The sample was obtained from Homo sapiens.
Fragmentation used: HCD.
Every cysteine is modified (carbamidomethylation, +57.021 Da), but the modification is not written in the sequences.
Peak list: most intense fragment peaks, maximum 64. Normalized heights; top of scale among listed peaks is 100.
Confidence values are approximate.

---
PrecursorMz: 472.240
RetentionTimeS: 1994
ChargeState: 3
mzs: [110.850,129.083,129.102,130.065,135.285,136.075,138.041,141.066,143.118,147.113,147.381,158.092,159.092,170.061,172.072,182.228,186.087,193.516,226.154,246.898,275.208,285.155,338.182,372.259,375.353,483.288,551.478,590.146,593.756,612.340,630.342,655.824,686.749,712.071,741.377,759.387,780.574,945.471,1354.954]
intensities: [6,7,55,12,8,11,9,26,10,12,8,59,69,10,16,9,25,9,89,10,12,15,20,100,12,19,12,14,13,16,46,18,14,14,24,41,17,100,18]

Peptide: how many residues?
Length: 12 residues.

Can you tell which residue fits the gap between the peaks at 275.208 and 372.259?
They sit 97.051 apart, and that matches proline (P) (residue mass 97.053).

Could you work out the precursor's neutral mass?
The calculation (m/z − 1.00728) × 3 returns 1413.698 Da.

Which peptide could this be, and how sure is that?
#1 NANGIWEEEPKK - very likely

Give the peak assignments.
372.26 = y3 | 945.47 = y7 | 226.15 = int(PK) | 159.09 = imm(W) | 158.09 = a2 | 129.10 = y1-H2O | 630.34 = y5 | 759.39 = y6 | 186.09 = b2 | 741.38 = y6-H2O | 483.29 = y4-H2O | 172.07 = int(NG) | 612.34 = y5-H2O | 285.16 = int(NGI) | 147.11 = y1 | 275.21 = y2

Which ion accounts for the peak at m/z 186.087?
The peak at m/z 186.087 belongs to b2, i.e. the first 2 residues (NA), charge 1+.